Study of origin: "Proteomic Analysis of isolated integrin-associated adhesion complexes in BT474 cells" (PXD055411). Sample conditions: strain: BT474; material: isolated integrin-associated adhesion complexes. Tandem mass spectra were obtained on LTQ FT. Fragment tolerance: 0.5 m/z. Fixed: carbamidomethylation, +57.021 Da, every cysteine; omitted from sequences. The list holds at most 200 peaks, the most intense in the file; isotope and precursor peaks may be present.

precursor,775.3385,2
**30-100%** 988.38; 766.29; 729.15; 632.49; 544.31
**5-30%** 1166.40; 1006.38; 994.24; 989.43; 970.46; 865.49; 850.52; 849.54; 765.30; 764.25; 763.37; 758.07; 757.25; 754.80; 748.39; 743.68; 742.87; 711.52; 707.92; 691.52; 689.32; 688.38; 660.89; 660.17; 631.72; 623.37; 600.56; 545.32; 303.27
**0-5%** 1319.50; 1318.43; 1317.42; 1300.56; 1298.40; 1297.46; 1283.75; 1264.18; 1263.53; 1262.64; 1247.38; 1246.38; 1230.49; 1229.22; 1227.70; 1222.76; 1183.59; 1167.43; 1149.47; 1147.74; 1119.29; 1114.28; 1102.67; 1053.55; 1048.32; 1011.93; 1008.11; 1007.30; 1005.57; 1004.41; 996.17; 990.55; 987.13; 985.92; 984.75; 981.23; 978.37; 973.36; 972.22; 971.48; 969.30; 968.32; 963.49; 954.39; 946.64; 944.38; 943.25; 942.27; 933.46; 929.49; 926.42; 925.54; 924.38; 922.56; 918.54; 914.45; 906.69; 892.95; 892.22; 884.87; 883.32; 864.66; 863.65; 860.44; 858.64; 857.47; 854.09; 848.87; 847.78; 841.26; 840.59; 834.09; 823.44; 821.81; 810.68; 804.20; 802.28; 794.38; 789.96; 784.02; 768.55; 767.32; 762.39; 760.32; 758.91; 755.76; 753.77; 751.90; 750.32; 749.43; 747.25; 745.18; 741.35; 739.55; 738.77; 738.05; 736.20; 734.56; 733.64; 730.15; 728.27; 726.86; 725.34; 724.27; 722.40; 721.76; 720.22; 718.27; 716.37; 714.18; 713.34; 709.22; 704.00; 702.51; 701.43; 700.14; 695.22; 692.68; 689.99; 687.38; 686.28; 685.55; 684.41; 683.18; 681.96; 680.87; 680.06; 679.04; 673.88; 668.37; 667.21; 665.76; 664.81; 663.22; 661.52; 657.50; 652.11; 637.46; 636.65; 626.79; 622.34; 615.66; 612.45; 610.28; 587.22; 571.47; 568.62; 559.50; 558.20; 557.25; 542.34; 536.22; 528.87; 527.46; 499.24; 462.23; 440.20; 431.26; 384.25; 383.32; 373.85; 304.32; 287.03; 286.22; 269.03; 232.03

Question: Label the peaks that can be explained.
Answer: 232.03 y2 +GR; 303.27 y3 +A; 431.26 y5 +GA; 544.31 y6 +P[+15.9949]; 748.39 y8 +GF; 849.54 y9 +T; 1053.55 y11 +GM[+15.9949]; 632.49 y13^2 +PP[+15.9949]; 689.32 y15^2 +GG; 1006.38 b11; 1247.38 b14 +P[+15.9949]GA; 1318.43 b15 +A; 623.37 y13-H2O^2; 536.22 b7-H2O; 683.18 b8-H2O; 988.38 b11-H2O; 1300.56 b15-H2O; 766.29 p-H2O^2; 545.32 y6 isotope; 749.43 y8 isotope; 850.52 y9 isotope; 989.43 b11-H2O isotope; 1007.30 b11 isotope

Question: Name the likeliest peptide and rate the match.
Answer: GDGGPP[+15.9949]GM[+15.9949]TGFP[+15.9949]GAAGR [probable]; GDGGP[+15.9949]PGM[+15.9949]TGFP[+15.9949]GAAGR [unlikely]
Same sequence; the site is what is uncertain.

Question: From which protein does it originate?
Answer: Collagen alpha-2(I) chain (COL1A2, P08123), residues 778 to 794.

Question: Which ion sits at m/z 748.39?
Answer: m/z 748.39 = y8; the last 8 residues (GFPGAAGR), charge 1+.

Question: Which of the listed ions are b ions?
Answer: b11, b14 and b15.

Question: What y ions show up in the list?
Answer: y2, y3, y5, y6, y8, y9, y11, y13 and y15.